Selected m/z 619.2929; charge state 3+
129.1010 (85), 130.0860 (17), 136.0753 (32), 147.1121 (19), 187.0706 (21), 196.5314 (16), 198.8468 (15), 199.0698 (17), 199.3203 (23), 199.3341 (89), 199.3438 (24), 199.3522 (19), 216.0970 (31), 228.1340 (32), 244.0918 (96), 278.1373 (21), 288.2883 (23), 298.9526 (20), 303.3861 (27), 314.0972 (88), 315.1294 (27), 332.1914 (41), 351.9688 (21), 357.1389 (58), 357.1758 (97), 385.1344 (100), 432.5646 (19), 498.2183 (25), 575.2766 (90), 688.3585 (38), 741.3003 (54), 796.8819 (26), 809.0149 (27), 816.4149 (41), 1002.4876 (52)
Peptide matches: {"[-17.0265]-QSDAINELADQLDQANK": "confident"}
Mods: cyclisation to pyroglutamate on the N-terminus
Formula: C76H122N22O32
Precursor error: -1.4 ppm
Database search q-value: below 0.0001
Precursor neutral mass: 1854.857 Da
Order taken from the database: Q1-S2, N6-E7, A9-D10, D13-Q14, A15-N16
Interpreted peaks:
| m/z | ion |
|---|---|
| 129.1010 | y1-H2O |
| 130.0860 | y1-NH3 |
| 147.1121 | y1 |
| 187.0706 | int. DA |
| 199.0698 | b2 |
| 216.0970 | int. NE-CO |
| 228.1340 | int. IN |
| 244.0918 | int. NE |
| 314.0972 | b3 |
| 315.1294 | int. ADQ |
| 332.1914 | y3 |
| 357.1389 | a4 |
| 357.1758 | int. INE |
| 385.1344 | b4 |
| 498.2183 | b5 |
| 575.2766 | y5 |
| 688.3585 | y6 |
| 741.3003 | b7 |
| 816.4149 | y7 |
| 1002.4876 | y9 |

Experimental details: The sample under study is from Schistosoma mansoni. Recorded for this sample: material: esophageal fragment of adult worm; time: adult, 45 days after mouse infection. Proteins were subjected to digestion with trypsin. These spectra were measured on Q Exactive HF.